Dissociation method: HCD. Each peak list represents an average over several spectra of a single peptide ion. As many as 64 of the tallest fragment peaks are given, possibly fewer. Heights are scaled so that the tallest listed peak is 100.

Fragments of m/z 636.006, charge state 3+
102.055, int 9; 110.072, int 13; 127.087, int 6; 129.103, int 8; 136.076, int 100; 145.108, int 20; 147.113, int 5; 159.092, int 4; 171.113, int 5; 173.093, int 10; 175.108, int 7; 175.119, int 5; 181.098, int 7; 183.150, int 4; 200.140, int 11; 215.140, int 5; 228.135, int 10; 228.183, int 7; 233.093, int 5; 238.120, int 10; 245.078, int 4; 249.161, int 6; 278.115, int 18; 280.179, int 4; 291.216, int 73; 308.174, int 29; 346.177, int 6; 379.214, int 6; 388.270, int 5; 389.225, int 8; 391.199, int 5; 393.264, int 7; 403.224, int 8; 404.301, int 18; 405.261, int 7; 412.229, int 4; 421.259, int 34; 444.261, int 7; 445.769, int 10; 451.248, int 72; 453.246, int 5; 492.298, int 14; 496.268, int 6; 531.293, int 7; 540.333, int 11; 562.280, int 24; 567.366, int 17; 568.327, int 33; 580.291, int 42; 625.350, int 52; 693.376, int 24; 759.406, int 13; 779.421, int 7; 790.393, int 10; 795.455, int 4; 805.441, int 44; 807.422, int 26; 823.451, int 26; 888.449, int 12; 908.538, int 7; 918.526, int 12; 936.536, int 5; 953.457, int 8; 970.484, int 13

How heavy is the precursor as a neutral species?
1904.996 Da, calculated as (m/z − 1.00728) × 3.

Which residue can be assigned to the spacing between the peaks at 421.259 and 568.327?
A residue mass of 147.068, that of phenylalanine (F), matches the observed gap of 147.068.

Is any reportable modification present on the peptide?
Yes - an iTRAQ 4-plex tag on the N-terminus, carbamidomethylation on C12 and an iTRAQ 4-plex tag on K13.

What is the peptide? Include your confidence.
[iTRAQ4plex]-YIFGPTIYNLEC[Carbamidomethyl]K[iTRAQ4plex]
P(correct): 99%

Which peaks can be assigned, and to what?
m/z 102.06: immonium E
m/z 136.08: immonium Y
m/z 145.11: whole tag
m/z 200.14: int. NL-28
m/z 215.14: int. TI
m/z 228.14: int. NL
m/z 278.12: int. YN
m/z 280.18: a1
m/z 291.22: y1
m/z 308.17: b1
m/z 391.20: int. IYN
m/z 393.26: a2
m/z 421.26: b2
m/z 451.25: y2
m/z 540.33: a3
m/z 562.28: y3-18
m/z 568.33: b3
m/z 580.29: y3
m/z 625.35: b4
m/z 693.38: y4
m/z 790.39: y5-17
m/z 795.46: a6
m/z 805.44: b6-18
m/z 807.42: y5
m/z 823.45: b6
m/z 908.54: a7
m/z 918.53: b7-18
m/z 936.54: b7
m/z 953.46: y6-17
m/z 970.48: y6

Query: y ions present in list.
y1, y2, y3, y4, y5 and y6.

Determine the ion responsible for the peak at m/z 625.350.
At m/z 625.350: b4, corresponding to the first 4 residues (YIFG), charge 1+.

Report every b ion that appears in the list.
b1, b2, b3, b4, b6 and b7.